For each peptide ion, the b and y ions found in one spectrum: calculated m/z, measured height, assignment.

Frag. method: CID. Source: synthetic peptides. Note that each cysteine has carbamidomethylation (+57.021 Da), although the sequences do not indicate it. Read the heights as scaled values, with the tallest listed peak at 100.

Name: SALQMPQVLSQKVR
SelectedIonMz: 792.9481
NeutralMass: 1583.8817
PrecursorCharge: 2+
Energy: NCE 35
mzs: [1410.777,1313.736,1185.677,1183.614,1055.555,1054.637,968.523,957.584,855.439,829.525,756.371,749.432,730.457,713.914,705.892,657.372,628.312,617.373,593.342,531.260,530.341,527.822,402.282,400.219,274.187,272.160]
intensities: [5,4,17,1,46,100,4,4,4,5,5,6,13,14,1,9,3,13,11,8,4,7,3,6,1,4]
ion: ["b(13)","y(11)","y(10)","b(11)","b(10)","y(9)","b(9)","y(8)","b(8)","y(7)","b(7)","y(13)(2+)","y(6)","y(12)(2+)","b(13)(2+)","y(11)(2+)","b(6)","y(5)","y(10)(2+)","b(5)","y(4)","y(9)(2+)","y(3)","b(4)","y(2)","b(3)"]

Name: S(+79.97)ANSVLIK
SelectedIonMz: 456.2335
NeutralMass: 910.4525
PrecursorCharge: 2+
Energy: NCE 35
mzs: [765.354,744.461,673.424,652.270,559.381,539.186,472.349,440.118,373.281,372.734,353.086,337.216,280.194,260.197,239.043,147.113]
intensities: [95,6,85,31,100,29,25,15,84,8,19,9,1,52,22,65]
ion: ["b(7)","y(7)","y(6)","b(6)","y(5)","b(5)","y(4)","b(4)","y(3)","y(7)(2+)","b(3)","y(6)(2+)","y(5)(2+)","y(2)","b(2)","y(1)"]

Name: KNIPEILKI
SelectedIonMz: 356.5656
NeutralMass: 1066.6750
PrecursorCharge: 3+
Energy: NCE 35
mzs: [695.409,615.408,582.325,486.365,470.297,468.797,453.282,404.750,373.281,356.734,356.229,348.208,308.207,291.666,260.197,243.686,243.145,227.145,187.144,132.102]
intensities: [3,7,91,100,3,18,17,5,100,4,13,70,3,68,18,55,29,26,7,29]
ion: ["b(6)","y(5)","b(5)","y(4)","y(8)(2+)","b(8)(2+)","b(4)","b(7)(2+)","y(3)","y(6)(2+)","b(3)","b(6)(2+)","y(5)(2+)","b(5)(2+)","y(2)","y(4)(2+)","b(2)","b(4)(2+)","y(3)(2+)","y(1)"]

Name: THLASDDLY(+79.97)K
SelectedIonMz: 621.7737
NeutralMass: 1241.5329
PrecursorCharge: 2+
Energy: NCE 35
mzs: [1096.435,1004.434,891.350,853.405,820.312,740.321,733.280,571.250,548.721,510.267,503.227,423.235,390.142,352.198,239.114]
intensities: [6,100,71,6,36,8,8,24,1,4,13,12,10,37,42]
ion: ["b(9)","y(8)","y(7)","b(8)","y(6)","b(7)","y(5)","y(9)(2+)","b(9)(2+)","b(5)","y(3)","b(4)","y(2)","b(3)","b(2)"]

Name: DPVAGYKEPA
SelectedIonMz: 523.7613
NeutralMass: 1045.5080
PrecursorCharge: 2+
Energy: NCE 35
mzs: [860.415,834.436,735.367,731.372,664.330,607.309,603.277,479.237,466.248,444.245,440.214,430.711,417.721,383.193,366.190,316.150,312.155,213.087,187.108]
intensities: [62,8,70,10,100,19,14,20,12,13,16,3,12,60,2,4,44,6,26]
ion: ["b(8)","y(8)","y(7)","b(7)","y(6)","y(5)","b(6)","b(9)(2+)","y(9)(2+)","y(4)","b(5)","b(8)(2+)","y(8)(2+)","b(4)","b(7)(2+)","y(3)","b(3)","b(2)","y(2)"]

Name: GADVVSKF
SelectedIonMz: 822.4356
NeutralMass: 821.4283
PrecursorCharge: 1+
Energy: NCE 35
mzs: [694.377,657.357,579.350,529.262,480.282,442.230,381.213,343.161,294.181,244.093]
intensities: [11,90,64,86,29,100,65,62,17,12]
ion: ["y(6)","b(7)","y(5)","b(6)","y(4)","b(5)","y(3)","b(4)","y(2)","b(3)"]

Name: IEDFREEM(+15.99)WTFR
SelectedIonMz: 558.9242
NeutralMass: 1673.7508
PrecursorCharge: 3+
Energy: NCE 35
mzs: [781.341,756.350,716.819,659.306,609.314,585.772,533.729,460.211,423.235,378.679,358.161,243.134]
intensities: [32,1,100,7,5,2,3,1,3,2,2,9]
ion: ["y(11)(2+)","y(5)","y(10)(2+)","y(9)(2+)","y(4)","y(8)(2+)","b(8)(2+)","b(7)(2+)","y(3)","y(5)(2+)","b(3)","b(2)"]

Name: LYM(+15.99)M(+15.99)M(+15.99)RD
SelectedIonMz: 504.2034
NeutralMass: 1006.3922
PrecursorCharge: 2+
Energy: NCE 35
mzs: [894.315,731.252,718.261,584.217,571.225,447.661,437.685,437.181,424.190,366.130,290.146,277.155]
intensities: [7,100,4,33,5,59,40,7,13,44,7,27]
ion: ["y(6)","y(5)","b(5)","y(4)","b(4)","y(6)(2+)","b(6)(2+)","y(3)","b(3)","y(5)(2+)","y(2)","b(2)"]

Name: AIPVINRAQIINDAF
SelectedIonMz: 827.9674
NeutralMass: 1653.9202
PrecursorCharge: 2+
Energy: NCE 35
mzs: [1470.806,1303.784,1274.685,1189.742,1161.601,1076.657,1047.558,963.573,891.457,835.515,764.478,745.428,735.907,709.909,692.361,652.396,637.846,608.377,595.374,581.304,579.277,538.832,494.334,482.290,466.193,381.250,352.150]
intensities: [4,7,6,70,10,70,5,50,8,15,16,57,100,13,27,5,5,3,8,3,29,8,2,1,15,3,2]
ion: ["y(13)","b(12)","y(11)","b(11)","y(10)","b(10)","y(9)","b(9)","y(8)","b(8)","b(7)","b(14)(2+)","y(13)(2+)","b(13)(2+)","y(6)","b(12)(2+)","y(11)(2+)","b(6)","b(11)(2+)","y(10)(2+)","y(5)","b(10)(2+)","b(5)","b(9)(2+)","y(4)","b(4)","y(3)"]

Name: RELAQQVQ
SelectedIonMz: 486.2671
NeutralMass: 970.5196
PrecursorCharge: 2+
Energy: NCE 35
mzs: [825.458,726.389,686.383,598.331,573.299,502.262,470.272,413.233,399.235,374.203,363.698,286.151,246.145,147.076]
intensities: [100,34,2,21,5,7,13,45,22,17,11,3,19,22]
ion: ["b(7)","b(6)","y(6)","b(5)","y(5)","y(4)","b(4)","b(7)(2+)","b(3)","y(3)","b(6)(2+)","b(2)","y(2)","y(1)"]

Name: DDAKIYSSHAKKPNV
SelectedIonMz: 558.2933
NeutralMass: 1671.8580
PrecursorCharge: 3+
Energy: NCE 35
mzs: [880.500,793.373,779.423,778.397,721.909,686.391,672.849,656.409,622.343,608.801,585.372,565.801,544.754,543.277,509.235,484.270,457.277,440.706,430.193,397.190,329.182,328.708,302.098,232.129,231.061]
intensities: [4,3,3,3,15,25,7,20,100,4,11,24,12,20,11,9,7,5,4,8,8,3,1,1,4]
ion: ["y(8)","b(7)","y(14)(2+)","b(14)(2+)","y(13)(2+)","y(12)(2+)","b(12)(2+)","y(6)","y(11)(2+)","b(11)(2+)","y(5)","y(10)(2+)","b(10)(2+)","b(5)","b(9)(2+)","y(9)(2+)","y(4)","b(8)(2+)","b(4)","b(7)(2+)","y(3)","y(6)(2+)","b(3)","y(2)","b(2)"]

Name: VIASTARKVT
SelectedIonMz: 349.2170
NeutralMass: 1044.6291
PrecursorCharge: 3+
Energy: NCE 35
mzs: [473.788,417.246,381.727,338.211,213.160]
intensities: [16,100,2,2,8]
ion: ["y(9)(2+)","y(8)(2+)","y(7)(2+)","y(6)(2+)","b(2)"]